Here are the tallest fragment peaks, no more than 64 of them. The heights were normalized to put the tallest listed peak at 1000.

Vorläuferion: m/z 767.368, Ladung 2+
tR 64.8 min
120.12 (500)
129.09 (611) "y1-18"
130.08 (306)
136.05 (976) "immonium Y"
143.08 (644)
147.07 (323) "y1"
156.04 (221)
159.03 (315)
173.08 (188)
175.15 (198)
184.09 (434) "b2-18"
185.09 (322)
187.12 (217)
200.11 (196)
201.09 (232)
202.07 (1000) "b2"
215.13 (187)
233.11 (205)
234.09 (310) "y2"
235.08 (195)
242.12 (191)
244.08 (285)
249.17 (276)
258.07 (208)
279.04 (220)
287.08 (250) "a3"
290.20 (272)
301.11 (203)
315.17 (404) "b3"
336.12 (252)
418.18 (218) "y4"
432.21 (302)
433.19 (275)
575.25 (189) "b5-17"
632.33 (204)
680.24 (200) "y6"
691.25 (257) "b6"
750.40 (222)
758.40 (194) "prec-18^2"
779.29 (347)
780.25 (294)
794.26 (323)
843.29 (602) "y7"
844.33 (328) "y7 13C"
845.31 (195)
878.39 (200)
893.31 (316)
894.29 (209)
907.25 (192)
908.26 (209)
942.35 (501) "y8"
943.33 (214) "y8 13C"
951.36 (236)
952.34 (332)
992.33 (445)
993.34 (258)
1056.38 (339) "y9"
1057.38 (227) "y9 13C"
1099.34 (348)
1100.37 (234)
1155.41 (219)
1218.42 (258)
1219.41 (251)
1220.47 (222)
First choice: (cam)-SGLYNVYM(ox)DAISK (favoured)

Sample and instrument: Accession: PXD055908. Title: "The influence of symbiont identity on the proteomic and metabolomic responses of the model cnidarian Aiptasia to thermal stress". Organism of origin: Exaiptasia diaphana. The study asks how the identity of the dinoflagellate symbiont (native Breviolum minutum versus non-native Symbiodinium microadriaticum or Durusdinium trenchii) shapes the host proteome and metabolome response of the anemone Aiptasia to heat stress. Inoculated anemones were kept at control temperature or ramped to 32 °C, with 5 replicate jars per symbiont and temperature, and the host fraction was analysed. Sample conditions: material: host tissue fraction (symbionts removed). Peptides were generated by digestion with trypsin. Run on Orbitrap Fusion Lumos, fragmented with HCD. Expect fragment mass errors of up to 0.5 m/z.